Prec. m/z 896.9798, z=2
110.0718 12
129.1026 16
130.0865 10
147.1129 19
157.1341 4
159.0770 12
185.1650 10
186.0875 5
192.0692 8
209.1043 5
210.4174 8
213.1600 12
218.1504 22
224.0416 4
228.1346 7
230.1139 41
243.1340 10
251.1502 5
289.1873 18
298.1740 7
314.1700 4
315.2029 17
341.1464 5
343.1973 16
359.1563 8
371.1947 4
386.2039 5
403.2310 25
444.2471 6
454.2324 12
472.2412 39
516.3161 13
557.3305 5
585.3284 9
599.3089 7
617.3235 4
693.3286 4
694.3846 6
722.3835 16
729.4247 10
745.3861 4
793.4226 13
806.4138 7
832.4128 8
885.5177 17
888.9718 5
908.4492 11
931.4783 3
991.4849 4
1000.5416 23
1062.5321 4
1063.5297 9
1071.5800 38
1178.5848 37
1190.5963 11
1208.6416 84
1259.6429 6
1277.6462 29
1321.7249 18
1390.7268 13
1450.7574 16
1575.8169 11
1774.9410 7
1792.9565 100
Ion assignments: 1792.9565 is prec, 1208.6416 is y12, 230.1139 is b3, 472.2412 is b5, 1071.5800 is y11, 1178.5848 is b12, 1277.6462 is b13, 403.2310 is y4, 1000.5416 is y10, 218.1504 is y2, 147.1129 is y1, 1321.7249 is y13, 289.1873 is y3, 885.5177 is y9, 315.2029 is a4, 1450.7574 is y14, 722.3835 is b7, 343.1973 is b4, 129.1026 is y1-H2O, 1390.7268 is b14, 793.4226 is b8, 516.3161 is y5, 454.2324 is b5-H2O, 110.0718 is imm(H), 159.0770 is b2, 213.1600 is VL internal, 908.4492 is b9, 1575.8169 is b16, 729.4247 is y7, 185.1650 is VL-CO internal, 130.0865 is y1-NH3, 243.1340 is IE internal, 585.3284 is b6, 228.1346 is LN internal, 444.2471 is a5, 694.3846 is a7, 1259.6429 is b13-H2O, 386.2039 is y4-NH3, 209.1043 is HA internal, 186.0875 is NA internal, 251.1502 is IH internal, 557.3305 is a6, 314.1700 is AIE internal, 371.1947 is GAIE internal
Proposed peptide: TGAIEIHADGVNVLNAAK, 0.99
Modified residues: none; Bonds covered: 15 of 17; From protein: Aspartate--tRNA(Asp/Asn) ligase (aspS, O32038); Location: 92-109; Observed mass: 1791.945 Da

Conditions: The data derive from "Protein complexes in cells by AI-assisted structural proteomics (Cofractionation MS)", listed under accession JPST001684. The biological material was derived from Bacillus subtilis subsp. subtilis str. 168. Protease: trypsin. The measurements were made on Q Exactive.